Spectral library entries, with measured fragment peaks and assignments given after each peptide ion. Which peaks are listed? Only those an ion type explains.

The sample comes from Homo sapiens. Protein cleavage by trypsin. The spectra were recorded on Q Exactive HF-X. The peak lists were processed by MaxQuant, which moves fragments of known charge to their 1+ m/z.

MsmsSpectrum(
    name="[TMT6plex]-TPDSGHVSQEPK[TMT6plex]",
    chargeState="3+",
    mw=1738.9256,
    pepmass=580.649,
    mass_to_charge=[110.071,230.170,282.120,331.218,376.276,473.329,543.298,584.360,602.371,630.331,659.355,669.342,687.351,713.403,796.415,817.462,824.410,1010.510],
    relInt=[934,593,48,167,158,999,237,86,89,76,75,47,861,45,738,302,574,81],
    annotation=["imm. H","intact tag","int. SGH","b1","y1","y2","b3","y3-H2O","y3","b4","a5","b5-H2O","b5","y4-NH3","a6","y5","b6","b8"]
)
Match probability: 0.99

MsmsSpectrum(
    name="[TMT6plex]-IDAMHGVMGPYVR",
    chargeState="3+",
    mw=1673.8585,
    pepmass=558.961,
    mass_to_charge=[104.053,110.071,136.076,155.082,158.092,167.093,175.119,195.088,230.170,233.128,257.161,261.124,286.122,315.259,318.145,343.254,458.281,477.258,501.324,508.260,517.277,529.318,534.304,574.299,591.325,632.364,642.353,660.359,705.340,722.365,769.423,797.417,821.435,826.444,854.439,878.455,1015.514],
    relInt=[63,999,60,37,31,23,156,63,206,39,23,30,18,36,43,72,281,19,55,17,46,378,45,47,116,87,77,461,19,200,56,186,52,32,284,253,20],
    annotation=["imm. M","imm. H","imm. Y","int. GP","y1-NH3","int. HG-CO","y1","int. HG","intact tag","int. PY-CO","y2-NH3","int. PY","int. MGP","a1","int. GPY","b1","b2","b7++","a3","y9++","y4-NH3","b3","y4","y5-NH3","y5","a4","b4-H2O","b4","y6-NH3","y6","a5","b5","y7","a6","b6","y8","y9"]
)
Match probability: 0.99

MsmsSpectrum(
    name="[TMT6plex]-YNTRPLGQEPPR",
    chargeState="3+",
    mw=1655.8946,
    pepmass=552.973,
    mass_to_charge=[101.072,102.056,112.088,136.077,158.094,175.121,230.172,255.148,352.201,369.228,393.237,507.281,683.355,747.406,764.432,893.492,1031.595,1131.659,1159.655,1260.702,1288.697],
    relInt=[170,341,234,530,161,947,700,178,283,914,107,148,258,239,217,242,106,184,463,926,999],
    annotation=["imm. Q","imm. E","imm. R-NH3","imm. Y","y1-NH3","y1","intact tag","y2-NH3","y3-NH3","y3","b1","b2","y6","b4-NH3","b4","y8","b7","a8","b8","a9","b9"]
)
Match probability: 0.99

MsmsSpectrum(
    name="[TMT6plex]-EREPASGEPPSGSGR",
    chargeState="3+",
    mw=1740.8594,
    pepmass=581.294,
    mass_to_charge=[102.055,112.087,157.109,158.093,175.119,230.170,376.194,463.227,515.315,560.279,616.362,627.331,639.321,640.306,644.357,657.332,741.409,784.453,795.422,812.448,843.393,899.480,930.427,956.500,1001.464,1057.549,1068.516,1085.544,1098.516,1182.597,1741.868],
    relInt=[45,39,16,65,188,77,19,62,81,328,98,109,16,26,70,566,19,47,34,20,21,27,53,67,22,340,34,424,56,103,999],
    annotation=["imm. E","imm. R-NH3","y1-H2O","y1-NH3","y1","intact tag","y4","y5","b2","y6","a3","b3-NH3","y7-H2O","y7-NH3","b3","y7","b4","a5","b5-NH3","b5","y9","b6","y10","b7","y11","a8","b8-NH3","b8","y12","b9","parent"]
)
Match probability: 0.99

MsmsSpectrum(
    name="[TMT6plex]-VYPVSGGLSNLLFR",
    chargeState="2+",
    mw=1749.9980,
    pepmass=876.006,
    mass_to_charge=[120.081,136.076,158.092,175.119,230.170,301.243,315.166,329.238,492.301,645.377,688.423,889.494,976.558,1063.589,1162.655,1203.654,1259.708,1422.772],
    relInt=[113,101,26,122,999,243,25,370,162,88,34,29,28,61,36,24,252,163],
    annotation=["imm. F","imm. Y","y1-NH3","y1","intact tag","a1","int. LSN","b1","b2","y5-NH3","b4","b7","y9","y10","y11","b10","y12","y13"]
)
Match probability: 0.99

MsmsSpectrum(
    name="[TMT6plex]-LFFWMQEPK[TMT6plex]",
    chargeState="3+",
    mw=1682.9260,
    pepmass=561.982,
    mass_to_charge=[101.071,102.055,104.053,120.081,159.092,230.114,230.170,237.168,240.098,258.108,260.107,315.259,343.254,376.276,462.329,473.329,490.323,584.361,602.372,609.396,637.392,712.415,713.404,730.432,795.476,823.471,954.510],
    relInt=[82,46,244,105,442,28,305,177,34,57,46,28,194,387,38,999,446,74,61,180,764,15,67,48,217,374,83],
    annotation=["imm. Q","imm. E","imm. M","imm. F","imm. W","int. QE-CO","intact tag","y2++","int. QE-H2O","int. QE","int. MQ","a1","b1","y1","a2","y2","b2","y3-H2O","y3","a3","b3","y4-H2O","y4-NH3","y4","a4","b4","b5"]
)
Match probability: 0.99